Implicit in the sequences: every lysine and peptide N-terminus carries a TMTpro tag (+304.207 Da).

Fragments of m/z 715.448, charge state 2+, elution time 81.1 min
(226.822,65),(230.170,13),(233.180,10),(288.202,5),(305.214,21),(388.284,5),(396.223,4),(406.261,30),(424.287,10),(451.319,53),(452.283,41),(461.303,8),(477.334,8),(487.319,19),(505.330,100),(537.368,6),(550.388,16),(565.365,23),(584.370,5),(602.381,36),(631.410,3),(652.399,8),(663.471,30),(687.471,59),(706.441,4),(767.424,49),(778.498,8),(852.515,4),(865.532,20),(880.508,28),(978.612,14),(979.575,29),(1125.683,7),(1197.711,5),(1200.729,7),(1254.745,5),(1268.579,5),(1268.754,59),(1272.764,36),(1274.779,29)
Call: FISDLVK
Assignment confidence: confident
PTMs: only the fixed ones
Chemical formula: C55[13C]14H114N10[15N]4O17
Theoretical neutral mass: 1428.8837 Da
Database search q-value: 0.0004
Protein match: histidine kinase (ragB, Q6MHZ1)
Residues: 323-329
Species: Bdellovibrio bacteriovorus
Ion assignments: 305.214 (tag ion), 424.287 (a1), 451.319 (y1), 452.283 (b1), 537.368 (a2), 550.388 (y2), 565.365 (b2), 652.399 (b3), 663.471 (y3), 706.441 (prec-H2O^2+), 767.424 (b4), 778.498 (y4), 852.515 (a5), 865.532 (y5), 880.508 (b5), 978.612 (y6), 979.575 (b6)

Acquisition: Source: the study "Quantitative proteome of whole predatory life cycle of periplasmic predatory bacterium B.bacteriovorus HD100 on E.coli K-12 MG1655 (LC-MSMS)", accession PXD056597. Sample organism: Bdellovibrio bacteriovorus HD100. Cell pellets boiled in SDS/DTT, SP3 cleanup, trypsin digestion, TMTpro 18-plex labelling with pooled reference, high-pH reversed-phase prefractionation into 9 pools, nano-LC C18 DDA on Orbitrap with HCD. Experimental condition: strain: HD100 and K-12 MG1655; material: cell pellet; genotype: wild type; medium: Ca/HEPES buffer. Digestion was done with trypsin. MS instrument: Orbitrap Fusion Lumos.